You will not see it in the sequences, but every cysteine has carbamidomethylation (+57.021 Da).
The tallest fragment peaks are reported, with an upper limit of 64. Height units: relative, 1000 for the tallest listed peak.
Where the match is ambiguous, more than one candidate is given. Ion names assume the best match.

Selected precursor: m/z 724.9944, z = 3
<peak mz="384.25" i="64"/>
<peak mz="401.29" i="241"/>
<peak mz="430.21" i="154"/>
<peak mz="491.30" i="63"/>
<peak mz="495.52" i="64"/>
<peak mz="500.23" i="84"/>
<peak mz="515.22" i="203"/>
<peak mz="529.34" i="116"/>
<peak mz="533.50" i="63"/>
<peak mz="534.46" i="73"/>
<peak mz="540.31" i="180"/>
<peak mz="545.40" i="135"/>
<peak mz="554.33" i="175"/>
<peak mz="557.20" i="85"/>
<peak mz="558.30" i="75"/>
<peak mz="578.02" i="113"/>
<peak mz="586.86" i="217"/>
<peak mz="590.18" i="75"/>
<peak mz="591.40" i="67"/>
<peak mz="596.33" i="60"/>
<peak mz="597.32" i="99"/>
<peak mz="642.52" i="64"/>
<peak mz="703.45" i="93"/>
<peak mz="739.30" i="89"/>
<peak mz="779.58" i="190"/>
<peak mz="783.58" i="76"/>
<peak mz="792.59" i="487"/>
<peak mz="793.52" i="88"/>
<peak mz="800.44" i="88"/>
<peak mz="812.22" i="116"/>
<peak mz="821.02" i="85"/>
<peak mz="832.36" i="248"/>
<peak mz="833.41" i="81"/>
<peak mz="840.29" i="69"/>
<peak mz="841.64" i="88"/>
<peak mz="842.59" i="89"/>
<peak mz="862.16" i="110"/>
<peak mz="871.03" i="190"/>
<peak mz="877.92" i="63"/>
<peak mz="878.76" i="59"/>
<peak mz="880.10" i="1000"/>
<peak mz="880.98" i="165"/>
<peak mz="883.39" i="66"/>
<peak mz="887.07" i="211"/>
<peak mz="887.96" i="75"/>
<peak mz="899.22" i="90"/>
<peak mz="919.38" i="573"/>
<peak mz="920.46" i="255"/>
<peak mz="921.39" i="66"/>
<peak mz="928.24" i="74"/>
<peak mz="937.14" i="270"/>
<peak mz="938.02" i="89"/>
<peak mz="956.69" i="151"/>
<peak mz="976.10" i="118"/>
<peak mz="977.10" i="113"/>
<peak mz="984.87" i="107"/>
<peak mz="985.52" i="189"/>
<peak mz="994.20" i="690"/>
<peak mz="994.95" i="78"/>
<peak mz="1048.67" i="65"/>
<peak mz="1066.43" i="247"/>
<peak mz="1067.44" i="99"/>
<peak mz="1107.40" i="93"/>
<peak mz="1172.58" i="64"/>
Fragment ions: 401.29 y3 +PER | 515.22 y4 +N | 703.45 y6 +ST | 832.36 y7 +E | 919.38 y8 +S | 1066.43 y9 +F | 590.18 y10^2+ +L | 739.30 y12^2+ +HC | 880.10 y15^2+ +PGQ | 937.14 y16^2+ +N | 994.20 y17^2+ +N | 1107.40 b10 | 554.33 b10^2+ | 779.58 b14^2+ | 887.07 b16^2+ +TN | 384.25 y3-NH3 | 871.03 y15-H2O^2+ | 545.40 b10-H2O^2+ | 821.02 b15-H2O^2+ | 877.92 b16-H2O^2+ | 833.41 y7 iso1 | 920.46 y8 iso1 | 1067.44 y9 iso1
Putative IDs:
1. SVNNPGQHCLFSESTNPER 0.99
Modifications: only the fixed ones | Formula: C89H137N29O33S | Theoretical neutral mass: 2171.9654 Da | Matched intensity: 55% | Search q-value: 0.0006 | Protein: Sugar fermentation stimulation protein homolog (sfsA, P61662) | Residues the ladder does not order: S1-V2, P5-Q7, H8-C9, P17-R19

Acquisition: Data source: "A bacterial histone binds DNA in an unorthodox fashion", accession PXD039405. Sample details: organism: Bdellovibrio bacteriovorus; material: cells; extract: sucrose gradient top fraction (soluble cytosolic proteins); method: LTQ Orbitrap Velos, CID, 120 min stepped gradient. The peptides result from digestion with trypsin. Fragmentation | CID. Fragment m/z values are accurate only to about 0.5.